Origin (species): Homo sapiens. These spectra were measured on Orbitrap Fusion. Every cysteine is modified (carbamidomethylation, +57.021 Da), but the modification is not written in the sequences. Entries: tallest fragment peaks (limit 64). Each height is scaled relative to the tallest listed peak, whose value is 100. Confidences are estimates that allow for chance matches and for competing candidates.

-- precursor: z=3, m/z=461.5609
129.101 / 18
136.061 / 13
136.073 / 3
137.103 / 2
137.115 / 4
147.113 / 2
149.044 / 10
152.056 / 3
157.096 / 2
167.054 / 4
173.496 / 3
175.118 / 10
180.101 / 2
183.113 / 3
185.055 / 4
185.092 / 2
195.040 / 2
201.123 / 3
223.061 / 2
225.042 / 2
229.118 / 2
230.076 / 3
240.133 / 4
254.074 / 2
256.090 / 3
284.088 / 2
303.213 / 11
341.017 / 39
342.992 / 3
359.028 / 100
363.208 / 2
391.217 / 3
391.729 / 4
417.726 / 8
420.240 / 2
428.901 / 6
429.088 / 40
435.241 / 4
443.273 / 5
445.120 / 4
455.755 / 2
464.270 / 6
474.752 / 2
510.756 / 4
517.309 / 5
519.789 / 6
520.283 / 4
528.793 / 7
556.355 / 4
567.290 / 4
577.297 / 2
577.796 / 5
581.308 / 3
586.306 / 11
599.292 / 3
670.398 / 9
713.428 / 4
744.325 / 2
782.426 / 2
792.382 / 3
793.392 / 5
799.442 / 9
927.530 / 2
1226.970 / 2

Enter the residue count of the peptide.
Residue count: 11.

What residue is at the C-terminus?
It is arginine (R).

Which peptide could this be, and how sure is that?
LDEKENLS[+79.9663]AKR
Probability correct: 99%
Could also be: none

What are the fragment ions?
175.118 is y1, 201.123 is a2, 229.118 is b2, 303.213 is y2, 428.901 is precursor-98^3, 443.273 is y4-98, 464.270 is y8-98^2, 528.793 is y9-98^2, 556.355 is y5-98, 577.796 is y9^2, 586.306 is y10-98^2, 670.398 is y6-98, 799.442 is y7-98, 927.530 is y8-98

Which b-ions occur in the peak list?
b2.

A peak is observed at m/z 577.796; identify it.
m/z 577.796 is labelled y9^2, which refers to the last 9 residues (EKENLSAKR), charge 2+.

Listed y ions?
y1, y2 and y9.